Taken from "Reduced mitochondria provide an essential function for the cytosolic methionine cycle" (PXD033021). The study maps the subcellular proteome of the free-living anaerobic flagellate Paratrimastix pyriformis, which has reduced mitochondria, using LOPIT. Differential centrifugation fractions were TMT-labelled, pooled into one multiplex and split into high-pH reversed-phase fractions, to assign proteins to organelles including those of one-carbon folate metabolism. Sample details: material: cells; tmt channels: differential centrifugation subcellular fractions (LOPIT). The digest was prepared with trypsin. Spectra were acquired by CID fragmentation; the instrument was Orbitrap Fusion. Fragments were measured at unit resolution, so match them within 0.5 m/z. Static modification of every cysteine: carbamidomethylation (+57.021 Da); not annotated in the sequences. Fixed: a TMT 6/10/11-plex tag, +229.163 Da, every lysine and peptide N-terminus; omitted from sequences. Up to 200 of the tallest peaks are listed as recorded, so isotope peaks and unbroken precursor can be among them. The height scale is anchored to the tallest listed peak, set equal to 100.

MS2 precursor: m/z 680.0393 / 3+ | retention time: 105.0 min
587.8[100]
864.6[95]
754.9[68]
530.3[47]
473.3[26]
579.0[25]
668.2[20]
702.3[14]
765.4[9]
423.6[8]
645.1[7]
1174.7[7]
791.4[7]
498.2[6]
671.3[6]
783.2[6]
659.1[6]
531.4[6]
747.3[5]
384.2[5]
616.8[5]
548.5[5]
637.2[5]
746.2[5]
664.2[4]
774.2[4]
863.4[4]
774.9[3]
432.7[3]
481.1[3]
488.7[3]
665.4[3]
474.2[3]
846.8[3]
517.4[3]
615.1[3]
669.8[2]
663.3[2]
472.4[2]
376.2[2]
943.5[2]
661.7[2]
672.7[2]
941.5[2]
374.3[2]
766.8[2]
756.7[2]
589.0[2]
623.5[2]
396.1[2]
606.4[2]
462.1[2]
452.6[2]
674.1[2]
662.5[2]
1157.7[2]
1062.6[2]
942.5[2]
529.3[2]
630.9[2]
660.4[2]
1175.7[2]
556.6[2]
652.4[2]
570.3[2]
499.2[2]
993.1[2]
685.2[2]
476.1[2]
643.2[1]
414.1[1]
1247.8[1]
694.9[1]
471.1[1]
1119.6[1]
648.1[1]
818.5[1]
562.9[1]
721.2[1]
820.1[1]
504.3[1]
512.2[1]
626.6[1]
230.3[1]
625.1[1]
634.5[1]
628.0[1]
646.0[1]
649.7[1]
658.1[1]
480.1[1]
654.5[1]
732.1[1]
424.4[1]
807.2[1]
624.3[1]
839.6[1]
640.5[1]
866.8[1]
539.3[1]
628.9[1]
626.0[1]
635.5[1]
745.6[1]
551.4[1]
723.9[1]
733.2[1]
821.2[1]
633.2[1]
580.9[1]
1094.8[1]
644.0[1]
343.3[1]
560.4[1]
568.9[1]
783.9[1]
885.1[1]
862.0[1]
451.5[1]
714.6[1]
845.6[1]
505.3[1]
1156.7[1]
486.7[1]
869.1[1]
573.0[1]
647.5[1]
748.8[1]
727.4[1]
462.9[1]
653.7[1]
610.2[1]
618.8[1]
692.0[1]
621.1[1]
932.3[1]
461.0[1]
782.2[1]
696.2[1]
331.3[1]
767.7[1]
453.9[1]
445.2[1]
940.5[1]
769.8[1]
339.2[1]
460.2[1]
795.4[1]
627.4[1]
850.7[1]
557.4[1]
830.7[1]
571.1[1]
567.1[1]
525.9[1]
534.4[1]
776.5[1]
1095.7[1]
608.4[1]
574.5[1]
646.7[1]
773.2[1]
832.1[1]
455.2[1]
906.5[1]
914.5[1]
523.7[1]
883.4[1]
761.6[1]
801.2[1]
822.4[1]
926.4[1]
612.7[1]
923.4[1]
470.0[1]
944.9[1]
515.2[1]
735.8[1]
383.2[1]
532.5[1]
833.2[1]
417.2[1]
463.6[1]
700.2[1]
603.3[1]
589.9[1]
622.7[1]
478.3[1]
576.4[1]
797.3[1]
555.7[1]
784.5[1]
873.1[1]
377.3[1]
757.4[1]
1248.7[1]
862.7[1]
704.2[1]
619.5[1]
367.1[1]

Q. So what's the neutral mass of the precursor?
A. The expression (m/z − 1.00728) × 3 evaluates to 2037.096 Da.

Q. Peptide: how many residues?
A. 15 residues.

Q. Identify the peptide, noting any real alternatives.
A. TADFTVPTGQNFGPK (secure, 99%)

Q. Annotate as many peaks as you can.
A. a(2) 374.3 | y(1) 376.2 | y(1) 13C 377.3 | b(2)-H2O 384.2 | y(2) 473.3 | y(2) 13C 474.2 | y(7)++ 488.7 | b(3) 517.4 | y(3) 530.3 | y(3) 13C 531.4 | y(9)-H2O++ 579.0 | y(9)++ 587.8 | b(4) 664.2 | b(5)-H2O 747.3 | b(12)++ 754.9 | b(5) 765.4 | y(5) 791.4 | b(6) 864.6 | b(7)-H2O 943.5 | y(9) 1174.7 | y(9) 13C 1175.7

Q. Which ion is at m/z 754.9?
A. The ion b(12)++ accounts for m/z 754.9: the first 12 residues (TADFTVPTGQNF), charge 2+.